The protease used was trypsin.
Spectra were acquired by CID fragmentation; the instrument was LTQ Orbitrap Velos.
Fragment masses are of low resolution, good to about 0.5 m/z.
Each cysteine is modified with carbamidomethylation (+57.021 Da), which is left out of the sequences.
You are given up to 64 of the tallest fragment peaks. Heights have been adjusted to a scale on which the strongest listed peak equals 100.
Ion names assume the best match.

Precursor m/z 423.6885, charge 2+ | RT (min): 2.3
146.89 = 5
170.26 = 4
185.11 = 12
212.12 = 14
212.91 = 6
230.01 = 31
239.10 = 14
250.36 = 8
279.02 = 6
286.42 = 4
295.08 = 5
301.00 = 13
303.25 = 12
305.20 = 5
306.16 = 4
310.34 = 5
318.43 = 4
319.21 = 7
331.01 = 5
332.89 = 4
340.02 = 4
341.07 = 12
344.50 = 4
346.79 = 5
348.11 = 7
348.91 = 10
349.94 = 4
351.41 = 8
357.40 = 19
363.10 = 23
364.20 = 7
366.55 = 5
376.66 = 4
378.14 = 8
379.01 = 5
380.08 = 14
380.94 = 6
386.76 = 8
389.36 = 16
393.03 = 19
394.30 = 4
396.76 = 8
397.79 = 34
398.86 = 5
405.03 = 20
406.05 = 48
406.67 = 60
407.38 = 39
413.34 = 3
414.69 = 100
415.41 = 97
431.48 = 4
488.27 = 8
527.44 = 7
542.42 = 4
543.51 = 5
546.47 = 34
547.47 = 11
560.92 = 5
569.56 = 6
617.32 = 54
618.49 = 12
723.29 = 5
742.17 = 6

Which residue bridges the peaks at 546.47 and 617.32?
The gap comes to 70.85. The residue that fits is alanine (A), residue mass 71.04.

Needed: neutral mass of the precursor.
Using (m/z − 1.00728) × 2, the mass is 845.362 Da.

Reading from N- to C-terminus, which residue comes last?
Arginine (R).

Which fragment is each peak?
303.25 y2 +QR, 546.47 y4 +DQ, 617.32 y5 +A, 230.01 b2 +DN, 301.00 b3 +A, 413.34 y3-H2O, 212.12 b2-H2O, 414.69 p-H2O++, 547.47 y4 isotope, 618.49 y5 isotope

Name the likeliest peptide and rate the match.
DNADQQR [99%]

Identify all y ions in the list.
y2, y4 and y5.